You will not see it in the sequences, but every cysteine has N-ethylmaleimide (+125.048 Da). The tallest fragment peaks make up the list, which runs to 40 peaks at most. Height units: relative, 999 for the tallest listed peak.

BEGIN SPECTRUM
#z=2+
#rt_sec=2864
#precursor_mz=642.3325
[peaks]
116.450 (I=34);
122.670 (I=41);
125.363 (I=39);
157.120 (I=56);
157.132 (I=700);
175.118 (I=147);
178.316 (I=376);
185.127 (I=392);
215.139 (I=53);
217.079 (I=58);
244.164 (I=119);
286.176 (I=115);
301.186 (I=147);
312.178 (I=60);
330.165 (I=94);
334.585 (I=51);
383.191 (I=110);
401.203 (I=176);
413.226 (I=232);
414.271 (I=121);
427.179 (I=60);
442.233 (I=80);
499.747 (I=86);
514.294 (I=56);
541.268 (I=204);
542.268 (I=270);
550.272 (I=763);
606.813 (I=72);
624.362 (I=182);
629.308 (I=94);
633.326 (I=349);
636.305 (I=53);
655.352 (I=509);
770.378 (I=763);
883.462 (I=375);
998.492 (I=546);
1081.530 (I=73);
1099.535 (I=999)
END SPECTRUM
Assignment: ALTDLDLETHR
Confidence in the match: 99%
Chemical formula: C54H90N16O20; Explained intensity: 85%; Backbone bonds with an ion: 10 of 10; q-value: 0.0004; Order not shown by the fragments: none
Peak labels: 157.132 a2 | 175.118 y1 | 185.127 b2 | 215.139 internal-LT | 286.176 b3 | 312.178 y2 | 330.165 internal-LTD | 383.191 b4-H2O | 401.203 b4 | 413.226 y3 | 442.233 y7++ | 499.747 y8++ | 514.294 b5 | 541.268 y9-H2O++ | 542.268 y4 | 550.272 y9++ | 606.813 y10++ | 629.308 b6 | 633.326 precursor-H2O++ | 655.352 y5 | 770.378 y6 | 883.462 y7 | 998.492 y8 | 1081.530 y9-H2O | 1099.535 y9

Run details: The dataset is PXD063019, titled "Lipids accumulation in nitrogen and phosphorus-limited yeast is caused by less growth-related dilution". Species in the dataset: Yarrowia lipolytica and Rhodotorula toruloides. Digestion enzyme: trypsin. Note that fragmentation was by HCD.